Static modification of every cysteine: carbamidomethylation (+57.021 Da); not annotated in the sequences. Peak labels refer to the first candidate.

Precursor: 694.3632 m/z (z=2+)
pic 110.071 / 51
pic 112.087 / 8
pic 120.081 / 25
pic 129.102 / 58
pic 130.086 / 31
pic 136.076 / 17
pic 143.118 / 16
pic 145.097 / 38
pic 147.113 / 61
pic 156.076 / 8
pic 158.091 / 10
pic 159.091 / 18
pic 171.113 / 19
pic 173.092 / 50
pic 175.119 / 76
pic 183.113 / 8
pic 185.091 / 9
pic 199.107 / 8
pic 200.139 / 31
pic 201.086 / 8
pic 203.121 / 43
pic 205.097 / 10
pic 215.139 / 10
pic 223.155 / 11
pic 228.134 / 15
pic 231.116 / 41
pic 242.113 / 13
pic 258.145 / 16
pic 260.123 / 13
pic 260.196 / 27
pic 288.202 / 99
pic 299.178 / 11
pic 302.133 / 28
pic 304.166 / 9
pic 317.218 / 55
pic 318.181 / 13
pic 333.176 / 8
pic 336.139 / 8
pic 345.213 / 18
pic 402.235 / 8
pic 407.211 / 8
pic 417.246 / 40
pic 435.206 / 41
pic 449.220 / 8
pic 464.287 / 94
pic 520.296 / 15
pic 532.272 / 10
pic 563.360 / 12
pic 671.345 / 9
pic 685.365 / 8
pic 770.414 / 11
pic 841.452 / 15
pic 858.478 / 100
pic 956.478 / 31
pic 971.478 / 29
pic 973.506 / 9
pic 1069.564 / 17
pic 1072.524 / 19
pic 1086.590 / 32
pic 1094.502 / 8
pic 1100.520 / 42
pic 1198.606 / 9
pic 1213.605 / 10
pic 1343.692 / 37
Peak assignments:
imm(R-NH3)	112.087
internal AV-CO	143.118
a(2)	145.097
y(1)-NH3	158.091
internal AV	171.113
b(2)	173.092
y(1)	175.119
internal AE	201.086
y(2)	288.202
b(3)	302.133
y(3)	417.246
y(4)	532.272
y(5)-NH3	671.345
y(6)-NH3	770.414
y(7)-NH3	841.452
y(7)	858.478
y(8)-NH3	956.478
b(9)	971.478
y(8)	973.506
y(9)-NH3	1069.564
a(10)	1072.524
y(9)	1086.590
b(10)	1100.520
y(10)-NH3	1198.606
b(11)	1213.605
Peptide: TAELDAVRDELR
Reliability: 0.99
Precursor mass error: +1.1 ppm; Cleavages seen: 8 of 11; Stretches of unproven order: T1-A2, A6-R8

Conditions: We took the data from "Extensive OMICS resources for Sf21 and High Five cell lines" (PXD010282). Species in the dataset: Spodoptera frugiperda and Trichoplusia ni. Experimental condition: strain: Sf21; material: cells; extract: tryptic peptides, high pH reversed-phase prefractionated; method: MaxQuant Andromeda peak list, HCD FTMS. The protein sample was treated with trypsin for digestion. Fragment m/z values are singly charged equivalents where a charge could be assigned, and as recorded otherwise.